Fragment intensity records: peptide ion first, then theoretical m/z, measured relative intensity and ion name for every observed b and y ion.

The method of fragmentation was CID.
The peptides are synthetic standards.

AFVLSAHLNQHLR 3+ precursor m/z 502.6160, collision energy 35
175.1190	1	y1
213.1346	1	y3(2+)
219.1128	10	b2
277.1639	1	y4(2+)
288.2030	1	y2
318.1812	6	b3
334.1854	1	y5(2+)
363.7003	1	b7(2+)
390.7274	1	y6(2+)
420.2423	1	b8(2+)
425.2619	1	y3
431.2653	2	b4
459.2568	4	y7(2+)
477.2638	1	b9(2+)
494.7754	3	y8(2+)
518.2973	1	b5
538.2914	16	y9(2+)
541.2931	1	b10(2+)
553.3205	1	y4
589.3344	1	b6
594.8334	35	y10(2+)
609.8226	1	b11(2+)
644.3677	100	y11(2+)
666.3646	1	b12(2+)
667.3634	1	y5
717.9019	3	y12(2+)
726.3933	1	b7
780.4475	1	y6
839.4774	1	b8
917.5064	1	y7
953.5203	1	b9
988.5435	1	y8
1075.5756	1	y9
1081.5789	1	b10
1188.6597	1	y10

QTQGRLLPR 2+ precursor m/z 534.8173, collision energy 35
175.1190	29	y1
230.1135	8	b2
272.1717	89	y2
286.1510	2	b5(2+)
327.7241	4	y5(2+)
342.6930	4	b6(2+)
356.2348	8	y6(2+)
358.1721	3	b3
385.2558	45	y3
399.2350	3	b7(2+)
415.1936	3	b4
420.2641	21	y7(2+)
447.7614	7	b8(2+)
470.7880	16	y8(2+)
498.3398	79	y4
571.2947	16	b5
654.4410	4	y5
684.3787	21	b6
711.4624	8	y6
797.4628	100	b7
839.5210	6	y7
894.5156	42	b8
940.5687	3	y8

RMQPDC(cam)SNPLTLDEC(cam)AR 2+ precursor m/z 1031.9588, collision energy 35
288.1489	1	b2
406.1867	12	y3
416.2075	5	b3
495.2000	1	b8(2+)
513.2602	3	b4
535.2293	74	y4
543.7264	1	b9(2+)
600.2684	1	b10(2+)
628.2872	97	b5
638.3035	1	y11(2+)
650.2562	7	y5
707.3343	1	b12(2+)
763.3403	7	y6
764.8478	1	b13(2+)
788.3178	5	b6
824.3587	1	y14(2+)
829.3691	1	b14(2+)
864.3880	7	y7
875.3499	4	b7
944.9030	3	b16(2+)
953.9083	1	y16(2+)
977.4720	4	y8
989.3928	28	b8
1074.5248	28	y9
1086.4456	1	b9
1188.5677	6	y10
1199.5295	9	b10
1275.5997	7	y11
1300.5773	8	b11
1413.6614	9	b12
1435.6304	100	y12
1528.6882	90	b13
1550.6573	1	y13
1647.7101	8	y14
1657.7308	10	b14
1817.7615	1	b15
1888.7986	4	b16
1906.8092	6	y16

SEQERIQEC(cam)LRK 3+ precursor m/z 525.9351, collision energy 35
147.1128	1	y1
217.0819	9	b2
288.6679	4	y4(2+)
303.2139	1	y2
315.6457	1	b5(2+)
345.1405	2	b3
353.1892	1	y5(2+)
372.1878	1	b6(2+)
416.2980	1	y3
417.2185	2	y6(2+)
436.2170	2	b7(2+)
473.7606	3	y7(2+)
474.1831	3	b4
500.7383	1	b8(2+)
551.8111	6	y8(2+)
576.3286	5	y4
580.7537	1	b9(2+)
616.3324	33	y9(2+)
630.2842	3	b5
637.2957	1	b10(2+)
680.3617	100	y10(2+)
705.3712	8	y5
715.3463	6	b11(2+)
743.3682	3	b6
744.8830	3	y11(2+)
833.4298	3	y6
871.4268	1	b7
946.5139	1	y7
1000.4694	1	b8
1160.5001	1	b9

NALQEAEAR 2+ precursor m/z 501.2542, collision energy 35
175.1190	3	y1
186.0873	15	b2
223.6215	1	y4(2+)
246.1561	11	y2
288.1428	1	y5(2+)
299.1714	49	b3
352.1721	3	y6(2+)
375.1987	13	y3
408.7141	23	y7(2+)
427.2299	14	b4
444.2327	7	y8(2+)
446.2358	20	y4
556.2725	10	b5
575.2784	44	y5
627.3097	5	b6
703.3369	100	y6
756.3522	7	b7
816.4210	53	y7
827.3893	3	b8
887.4581	1	y8

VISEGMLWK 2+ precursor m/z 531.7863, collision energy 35
213.1598	17	b2
289.1620	1	y4(2+)
300.1918	2	b3
317.6727	1	y5(2+)
333.1921	3	y2
382.1940	1	y6(2+)
425.7100	2	y7(2+)
429.2344	2	b4
446.2762	1	y3
482.2520	2	y8(2+)
486.2558	1	b5
577.3167	1	y4
617.2963	1	b6
634.3381	7	y5
730.3804	2	b7
763.3807	4	y6
850.4128	100	y7
916.4597	3	b8
963.4968	2	y8

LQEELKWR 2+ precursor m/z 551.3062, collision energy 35
175.1190	3	y1
242.1499	20	b2
301.6923	1	y4(2+)
361.1983	27	y2
366.2136	1	y5(2+)
371.1925	6	b3
371.2107	6	b6(2+)
430.7349	11	y6(2+)
464.2504	1	b7(2+)
489.2932	20	y3
494.7642	21	y7(2+)
500.2351	12	b4
602.3773	24	y4
613.3192	5	b5
731.4199	29	y5
741.4141	2	b6
860.4625	100	y6
927.4935	4	b7
988.5211	2	y7

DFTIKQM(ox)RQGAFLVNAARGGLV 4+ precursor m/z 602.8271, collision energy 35
231.1703	1	y2
251.1608	1	y5(2+)
263.1026	1	b2
286.6794	1	y6(2+)
288.1918	1	y3
303.1683	1	b5(2+)
322.1979	1	y7(2+)
345.2133	1	y4
346.1797	1	b8(3+)
364.1503	1	b3
367.1976	1	b6(2+)
428.7536	2	y9(2+)
431.5520	1	b11(3+)
440.7153	1	b7(2+)
477.2344	1	b4
480.5749	1	b12(3+)
485.2956	1	y10(2+)
501.3144	4	y5
510.2951	1	y15(3+)
518.7659	6	b8(2+)
559.3069	1	y16(3+)
572.3515	17	y6
582.7952	1	b9(2+)
589.3066	4	b15(3+)
594.3484	1	y12(2+)
605.3293	1	b5
611.3058	1	b10(2+)
643.3886	8	y7
644.6914	3	y18(3+)
646.8244	1	b11(2+)
707.7056	1	b19(3+)
716.0687	1	y20(3+)
720.3586	14	b12(2+)
726.7128	10	b20(3+)
733.3879	1	b6
757.4315	17	y8
764.9390	100	y15(2+)
765.0914	100	y21(3+)
776.9007	26	b13(2+)
826.4349	36	b14(2+)
838.4567	1	y16(2+)
856.4999	1	y9
880.4233	1	b7
883.4564	13	b15(2+)
902.4860	1	y17(2+)
918.9749	1	b16(2+)
954.4935	1	b17(2+)
966.5334	1	y18(2+)
969.5840	1	y10
1023.0755	1	y19(2+)
1032.5441	1	b18(2+)
1036.5244	1	b8
1073.5994	1	y20(2+)
1089.5654	1	b20(2+)
1164.5830	1	b9
1221.6045	1	b10
1244.7109	1	y13
1292.6416	1	b11

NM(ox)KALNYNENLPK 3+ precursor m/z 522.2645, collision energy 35
147.1128	1	y1
179.1284	1	y3(2+)
195.5939	1	b3(2+)
231.1125	2	b4(2+)
236.1499	1	y4(2+)
244.1656	60	y2
262.0856	19	b2
287.6545	2	b5(2+)
300.6712	2	y5(2+)
344.6760	9	b6(2+)
357.2496	23	y3
357.6927	23	y6(2+)
390.1806	8	b3
426.2076	25	b7(2+)
439.2243	42	y7(2+)
461.2177	9	b4
471.2926	30	y4
483.2291	12	b8(2+)
496.2458	19	y8(2+)
547.7504	10	b9(2+)
552.7878	4	y9(2+)
574.3018	21	b5
588.3064	8	y10(2+)
600.3351	57	y5
604.7719	7	b10(2+)
652.3539	100	y11(2+)
661.3139	29	b11(2+)
688.3447	20	b6
709.8403	11	b12(2+)
714.3781	93	y6
725.8716	18	y12(2+)
851.4080	7	b7
877.4414	24	y7
965.4509	1	b8
991.4843	5	y8
1094.4935	1	b9
1104.5684	1	y9
1175.6055	1	y10